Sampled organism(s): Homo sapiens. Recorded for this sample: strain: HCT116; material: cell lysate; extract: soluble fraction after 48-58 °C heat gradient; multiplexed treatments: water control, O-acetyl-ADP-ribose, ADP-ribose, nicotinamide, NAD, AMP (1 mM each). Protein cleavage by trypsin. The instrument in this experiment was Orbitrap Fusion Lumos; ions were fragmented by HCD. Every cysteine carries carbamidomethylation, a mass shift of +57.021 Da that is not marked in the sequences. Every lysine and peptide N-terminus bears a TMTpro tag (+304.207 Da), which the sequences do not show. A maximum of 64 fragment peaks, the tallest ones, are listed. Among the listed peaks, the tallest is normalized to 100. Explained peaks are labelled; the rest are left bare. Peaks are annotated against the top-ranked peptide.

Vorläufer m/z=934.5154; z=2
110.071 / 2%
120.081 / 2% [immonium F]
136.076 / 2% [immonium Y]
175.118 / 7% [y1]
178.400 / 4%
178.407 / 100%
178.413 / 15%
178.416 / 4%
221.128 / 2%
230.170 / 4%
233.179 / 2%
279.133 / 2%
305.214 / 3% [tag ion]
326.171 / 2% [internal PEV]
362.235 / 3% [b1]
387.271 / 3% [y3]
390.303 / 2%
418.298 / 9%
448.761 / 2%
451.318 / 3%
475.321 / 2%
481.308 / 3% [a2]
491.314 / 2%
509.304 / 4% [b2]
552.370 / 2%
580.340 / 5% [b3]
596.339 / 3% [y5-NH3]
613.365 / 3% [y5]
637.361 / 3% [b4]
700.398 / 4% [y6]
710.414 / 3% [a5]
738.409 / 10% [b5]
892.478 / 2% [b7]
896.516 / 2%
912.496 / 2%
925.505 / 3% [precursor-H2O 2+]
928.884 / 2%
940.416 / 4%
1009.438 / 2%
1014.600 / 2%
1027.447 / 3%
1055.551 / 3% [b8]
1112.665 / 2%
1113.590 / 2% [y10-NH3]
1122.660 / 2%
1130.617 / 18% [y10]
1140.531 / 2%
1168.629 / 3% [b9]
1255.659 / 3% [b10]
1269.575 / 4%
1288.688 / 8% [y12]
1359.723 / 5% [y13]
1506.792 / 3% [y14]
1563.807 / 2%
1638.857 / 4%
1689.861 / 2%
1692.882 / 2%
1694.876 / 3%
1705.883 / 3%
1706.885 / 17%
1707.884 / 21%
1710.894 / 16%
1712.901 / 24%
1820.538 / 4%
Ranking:
- GFAGTPGYLSPEVLR 0.99
PTMs: only the fixed ones
Mass error: -0.1 ppm
Bond coverage: 11 of 14
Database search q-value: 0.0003
Neutral mass: 1867.016 Da
Peptide ends: one end was not made by the enzyme